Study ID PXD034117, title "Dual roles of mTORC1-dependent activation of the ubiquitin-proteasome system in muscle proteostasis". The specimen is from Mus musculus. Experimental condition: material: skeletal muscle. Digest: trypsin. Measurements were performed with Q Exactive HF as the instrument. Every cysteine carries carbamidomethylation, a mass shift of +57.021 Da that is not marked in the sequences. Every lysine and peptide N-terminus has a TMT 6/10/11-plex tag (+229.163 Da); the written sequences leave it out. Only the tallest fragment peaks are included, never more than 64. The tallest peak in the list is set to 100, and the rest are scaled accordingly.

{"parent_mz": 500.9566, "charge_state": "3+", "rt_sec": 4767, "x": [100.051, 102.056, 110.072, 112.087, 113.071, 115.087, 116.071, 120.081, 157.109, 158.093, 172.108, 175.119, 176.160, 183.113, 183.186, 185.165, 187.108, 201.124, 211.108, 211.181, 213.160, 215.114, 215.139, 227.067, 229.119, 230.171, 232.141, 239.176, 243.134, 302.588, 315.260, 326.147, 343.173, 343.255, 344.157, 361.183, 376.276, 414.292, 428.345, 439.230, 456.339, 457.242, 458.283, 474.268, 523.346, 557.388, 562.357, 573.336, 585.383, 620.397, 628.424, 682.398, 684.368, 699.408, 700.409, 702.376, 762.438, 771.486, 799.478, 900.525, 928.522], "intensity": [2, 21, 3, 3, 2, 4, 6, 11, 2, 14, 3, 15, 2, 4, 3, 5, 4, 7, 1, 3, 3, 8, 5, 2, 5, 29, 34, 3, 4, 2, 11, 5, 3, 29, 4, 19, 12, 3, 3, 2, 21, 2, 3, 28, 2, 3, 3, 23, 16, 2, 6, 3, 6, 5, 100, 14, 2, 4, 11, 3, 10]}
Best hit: LLEDVEVLEGR
Certainty: almost certain, 99%
Mods: only the fixed ones | Theoretical neutral mass: 1499.8398 Da | Share of listed intensity explained: 82% | Bonds covered: 10 of 10 | Source protein: Striated muscle-specific serine/threonine-protein kinase (Speg, Q62407) | Protein positions: 1074-1084 | Order taken from the database: none
Annotation: Imm-E (102.056), Imm-R-NH3 (112.087), y1-H2O (157.109), y1-NH3 (158.093), y1 (175.119), int. VL-CO (185.165), int. VE-CO (201.124), int. VE-H2O (211.108), int. VL (213.160), y2-NH3 (215.114), int. LE-CO (215.139), int. VE (229.119), cleaved tag (230.171), y2 (232.141), int. LE (243.134), a1 (315.260), y3-H2O (343.173), b1 (343.255), y3-NH3 (344.157), y3 (361.183), a2 (428.345), b2 (456.339), y4-NH3 (457.242), y4 (474.268), a3 (557.388), y5 (573.336), b3 (585.383), b4-H2O (682.398), y6-H2O (684.368), b4 (700.409), y6 (702.376), a5 (771.486), b5 (799.478), a6 (900.525), b6 (928.522)